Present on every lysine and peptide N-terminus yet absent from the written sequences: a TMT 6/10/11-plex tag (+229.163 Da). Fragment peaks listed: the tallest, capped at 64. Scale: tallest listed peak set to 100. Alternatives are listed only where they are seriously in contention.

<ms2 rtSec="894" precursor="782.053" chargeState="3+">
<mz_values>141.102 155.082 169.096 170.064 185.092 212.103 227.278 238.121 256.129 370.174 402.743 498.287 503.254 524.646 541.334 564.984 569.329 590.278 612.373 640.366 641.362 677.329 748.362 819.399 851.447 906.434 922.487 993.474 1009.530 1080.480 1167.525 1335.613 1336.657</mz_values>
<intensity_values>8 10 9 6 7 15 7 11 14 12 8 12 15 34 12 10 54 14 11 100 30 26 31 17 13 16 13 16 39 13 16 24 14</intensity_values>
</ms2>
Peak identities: y5 (503.254); y6 +S (590.278); y7 +S (677.329); y8 +A (748.362); y9 +A (819.399); y10 +S (906.434); y11 +S (993.474); y12 +S (1080.480); y13 +S (1167.525); y15 +PA (1335.613); b4 (498.287); b5 +A (569.329); b6 +A (640.366); b9 +PGG (851.447); b10 +A (922.487); b11 +S (1009.530); a5 (541.334); int(AP-CO) (141.102); int(GP) (155.082); int(AP) (169.096); int(SP) (185.092); int(GPG) (212.103); int(ASP-H2O) (238.121); int(ASP) (256.129); int(PGGAS) (370.174)
Likeliest peptide: GGPGAAPGGASPASSSSAASSPSSGR (high)
PTMs: only the fixed ones
Elemental formula: C91[13C]4H155N30[15N]O38
Share of listed intensity explained: 81%
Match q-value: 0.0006
Observed mass: 2343.137 Da

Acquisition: Species in the dataset: Homo sapiens and Rattus norvegicus. The digestion used Arg-C. The fragmentation method was HCD, and the measurements were made on Orbitrap Fusion Lumos.